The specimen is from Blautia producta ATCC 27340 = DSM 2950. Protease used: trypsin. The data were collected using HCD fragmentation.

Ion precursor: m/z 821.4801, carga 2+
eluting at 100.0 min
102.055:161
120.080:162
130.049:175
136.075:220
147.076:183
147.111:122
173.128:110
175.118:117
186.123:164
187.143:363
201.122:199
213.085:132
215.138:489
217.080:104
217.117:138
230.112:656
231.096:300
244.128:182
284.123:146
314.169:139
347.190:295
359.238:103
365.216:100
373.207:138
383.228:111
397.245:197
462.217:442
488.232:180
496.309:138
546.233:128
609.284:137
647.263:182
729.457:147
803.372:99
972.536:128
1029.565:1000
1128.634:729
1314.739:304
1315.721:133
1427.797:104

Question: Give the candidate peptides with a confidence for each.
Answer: TIISVVGQDTVGIIAR [very high]

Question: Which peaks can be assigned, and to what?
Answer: 1029.57 (y10), 1128.63 (y11), 215.14 (b2), 187.14 (a2), 1314.74 (y13), 201.12 (internal IS), 397.25 (b4-H2O), 729.46 (y7), 496.31 (b5-H2O), 972.54 (y9), 175.12 (y1), 173.13 (internal IS-CO), 217.08 (internal DT), 359.24 (y3)

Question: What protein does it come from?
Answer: UPF0237 protein GXM18_00655 (GXM18_00655, A0ABX6J219), residues 4 to 19.

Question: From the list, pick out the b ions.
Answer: b2.

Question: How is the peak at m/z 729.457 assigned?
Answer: m/z 729.457: y7, the last 7 residues (TVGIIAR), charge 1+.

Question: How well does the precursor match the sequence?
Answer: The mass error is -0.3 ppm, as the calculated m/z is 821.4803.